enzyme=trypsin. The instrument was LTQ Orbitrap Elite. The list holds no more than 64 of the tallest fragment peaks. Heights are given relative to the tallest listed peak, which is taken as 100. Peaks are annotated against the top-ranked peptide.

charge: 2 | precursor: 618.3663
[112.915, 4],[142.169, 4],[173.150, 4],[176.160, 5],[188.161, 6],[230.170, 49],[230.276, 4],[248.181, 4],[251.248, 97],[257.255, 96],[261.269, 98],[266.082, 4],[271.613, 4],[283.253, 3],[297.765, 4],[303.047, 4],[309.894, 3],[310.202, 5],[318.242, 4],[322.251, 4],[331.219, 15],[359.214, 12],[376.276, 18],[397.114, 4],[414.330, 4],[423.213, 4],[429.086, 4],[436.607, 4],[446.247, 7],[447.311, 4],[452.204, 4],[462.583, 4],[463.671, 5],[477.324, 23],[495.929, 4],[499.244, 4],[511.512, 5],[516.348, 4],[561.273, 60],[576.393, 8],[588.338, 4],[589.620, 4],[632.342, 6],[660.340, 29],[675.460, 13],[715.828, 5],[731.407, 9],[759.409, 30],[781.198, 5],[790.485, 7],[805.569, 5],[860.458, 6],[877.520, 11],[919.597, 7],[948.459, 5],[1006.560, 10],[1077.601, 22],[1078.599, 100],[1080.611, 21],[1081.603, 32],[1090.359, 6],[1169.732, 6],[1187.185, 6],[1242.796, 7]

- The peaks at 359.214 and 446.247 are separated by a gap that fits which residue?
  It works out to 87.033, which fits serine (S) (residue mass 87.032).

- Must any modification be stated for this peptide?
  Yes, the peptide has a TMT 6/10/11-plex tag on the N-terminus and a TMT 6/10/11-plex tag on K7.

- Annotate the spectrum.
  376.276 is y1 +K[TMT6plex] | 477.324 is y2 +T | 576.393 is y3 +V | 675.460 is y4 +V | 790.485 is y5 +D | 877.520 is y6 +S | 359.214 is b1 +[TMT6plex]-E | 446.247 is b2 +S | 561.273 is b3 +D | 660.340 is b4 +V | 759.409 is b5 +V | 860.458 is b6 +T | 331.219 is a1 | 632.342 is a4 | 230.170 is whole tag

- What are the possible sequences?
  {"[TMT6plex]-ESDVVTK[TMT6plex]": 0.99}

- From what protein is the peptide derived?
  Annexin (MGAL_10B048093, A0A8B6F861), residues 94 to 100.

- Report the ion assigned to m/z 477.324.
  Peak at m/z 477.324, assigned y2: the last 2 residues (TK), charge 1+.

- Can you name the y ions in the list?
  y1, y2, y3, y4, y5 and y6.